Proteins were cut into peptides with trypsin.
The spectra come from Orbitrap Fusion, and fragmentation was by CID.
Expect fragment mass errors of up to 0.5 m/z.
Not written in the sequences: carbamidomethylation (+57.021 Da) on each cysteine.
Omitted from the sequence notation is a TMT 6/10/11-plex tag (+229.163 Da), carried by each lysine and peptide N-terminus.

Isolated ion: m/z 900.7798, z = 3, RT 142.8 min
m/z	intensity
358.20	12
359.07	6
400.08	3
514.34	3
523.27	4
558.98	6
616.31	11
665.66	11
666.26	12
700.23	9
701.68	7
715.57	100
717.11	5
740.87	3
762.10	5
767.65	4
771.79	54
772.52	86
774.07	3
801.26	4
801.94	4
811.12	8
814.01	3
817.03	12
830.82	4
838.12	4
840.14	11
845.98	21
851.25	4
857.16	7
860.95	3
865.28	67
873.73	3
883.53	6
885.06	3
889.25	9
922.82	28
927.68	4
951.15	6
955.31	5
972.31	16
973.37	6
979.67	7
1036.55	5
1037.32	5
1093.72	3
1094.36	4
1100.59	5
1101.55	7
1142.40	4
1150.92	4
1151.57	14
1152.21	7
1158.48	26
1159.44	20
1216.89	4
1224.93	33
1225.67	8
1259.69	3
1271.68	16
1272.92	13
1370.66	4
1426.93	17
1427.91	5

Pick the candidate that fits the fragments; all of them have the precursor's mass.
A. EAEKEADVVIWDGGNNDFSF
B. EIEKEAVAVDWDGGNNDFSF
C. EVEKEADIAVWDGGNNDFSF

(A)

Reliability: near certain
Assigned peaks: 400.08: y3, 972.31: y9, 1158.48: y10, 1271.68: y11, 1370.66: y12, 523.27: b5²⁺, 616.31: b7²⁺, 666.26: b8²⁺, 715.57: b9²⁺, 771.79: b10²⁺, 865.28: b11²⁺, 922.82: b12²⁺, 951.15: b13²⁺, 979.67: b14²⁺, 1036.55: b15²⁺, 1093.72: b16²⁺, 1224.93: b18²⁺, 955.31: y9-NH3, 973.37: y9 iso1, 1159.44: y10 iso1